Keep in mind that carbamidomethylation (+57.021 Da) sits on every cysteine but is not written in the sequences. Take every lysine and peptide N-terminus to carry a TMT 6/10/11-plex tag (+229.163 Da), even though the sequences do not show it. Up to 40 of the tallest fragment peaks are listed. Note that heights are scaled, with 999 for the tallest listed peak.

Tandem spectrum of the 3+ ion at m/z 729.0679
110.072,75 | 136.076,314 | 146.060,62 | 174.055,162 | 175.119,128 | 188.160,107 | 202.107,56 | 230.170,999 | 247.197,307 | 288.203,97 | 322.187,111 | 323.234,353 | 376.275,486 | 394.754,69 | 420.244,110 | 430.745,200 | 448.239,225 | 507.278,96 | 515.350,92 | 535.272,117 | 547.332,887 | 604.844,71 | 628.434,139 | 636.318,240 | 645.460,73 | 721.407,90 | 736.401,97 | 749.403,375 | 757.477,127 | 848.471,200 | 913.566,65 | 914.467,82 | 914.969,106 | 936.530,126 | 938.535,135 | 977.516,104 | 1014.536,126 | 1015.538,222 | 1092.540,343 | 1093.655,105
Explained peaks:
230.170 → tag ion
547.332 → y_7++
376.275 → y_1
749.403 → b_4
323.234 → y_3++
1092.540 → b_7
136.076 → imm Y
636.318 → b_3
448.239 → b_1
848.471 → b_5
628.434 → y_3-NH3
757.477 → y_4-NH3
535.272 → b_2
420.244 → a_1
1093.655 → y_7
977.516 → b_6
507.278 → a_2
515.350 → y_2-NH3
721.407 → a_4
645.460 → y_3
604.844 → y_8++
913.566 → y_6-NH3
Possible identities:
#1 W(+31.99)STLVEDYGVELRK [90%]
Modifications: dioxidation on W1 | Formula: C93[13C]8H159N21[15N]2O30 | Calculated mass: 2184.1832 Da | Error: -0.6 ppm | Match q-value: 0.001 | From protein: 26S proteasome non-ATPase regulatory subunit 12 (Psmd12, Q9D8W5) | Protein positions: 317-330 | Protein's organism: Mus musculus

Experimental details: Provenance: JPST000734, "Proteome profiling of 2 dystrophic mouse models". The sample under study is from Mus musculus. Sample details: strain: C57BL/6 background; material: tibialis anterior muscle; health: mixed: healthy and Duchenne muscular dystrophy models; multiplexed genotypes: wild type, mdx, mdx52 (3 mice each); fraction: IEF fraction 64. The peptides result from digestion with trypsin. How were the spectra acquired? On Q Exactive, using HCD.